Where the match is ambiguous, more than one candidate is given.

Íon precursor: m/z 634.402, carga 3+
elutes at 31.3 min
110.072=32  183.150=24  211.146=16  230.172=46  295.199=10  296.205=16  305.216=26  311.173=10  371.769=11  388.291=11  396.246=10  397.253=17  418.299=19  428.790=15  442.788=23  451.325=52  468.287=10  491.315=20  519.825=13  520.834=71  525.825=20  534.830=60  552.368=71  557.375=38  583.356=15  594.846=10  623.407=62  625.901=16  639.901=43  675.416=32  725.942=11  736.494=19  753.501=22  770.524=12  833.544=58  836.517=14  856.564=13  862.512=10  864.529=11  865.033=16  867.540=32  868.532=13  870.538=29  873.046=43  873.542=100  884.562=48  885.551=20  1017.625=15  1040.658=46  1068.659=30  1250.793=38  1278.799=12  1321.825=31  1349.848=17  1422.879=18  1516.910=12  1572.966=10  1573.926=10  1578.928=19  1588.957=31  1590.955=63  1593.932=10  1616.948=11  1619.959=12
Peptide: [TMTpro]-LRPVNPSPLATK[TMTpro]
Reliability: 99%
Modifications: a TMTpro tag on the N-terminus and a TMTpro tag on K12; Monoisotopic mass: 1900.1755 Da; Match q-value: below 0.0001; Order taken from the database: R2-V4
Fragment annotation:
183.150: int(PL-28)
211.146: int(PL)
305.216: tag ion
311.173: int(PVN)
418.299: b1
442.788: b5^2+
451.325: y1
491.315: b6^2+
525.825: b7-18^2+
534.830: b7^2+
552.368: y2
557.375: b2-17
583.356: b8^2+
623.407: y3
639.901: b9^2+
675.416: b10^2+
725.942: b11^2+
736.494: y4
753.501: b4-17
770.524: b4
833.544: y5
867.540: b5-17
884.562: b5
1017.625: y7
1040.658: a7
1068.659: b7
1250.793: a9
1278.799: b9

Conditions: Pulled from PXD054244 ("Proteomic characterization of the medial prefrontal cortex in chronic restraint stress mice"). Material from Mus musculus was analysed. Recorded for this sample: material: medial prefrontal cortex. Protease: trypsin. Instrument used: Orbitrap Fusion Lumos.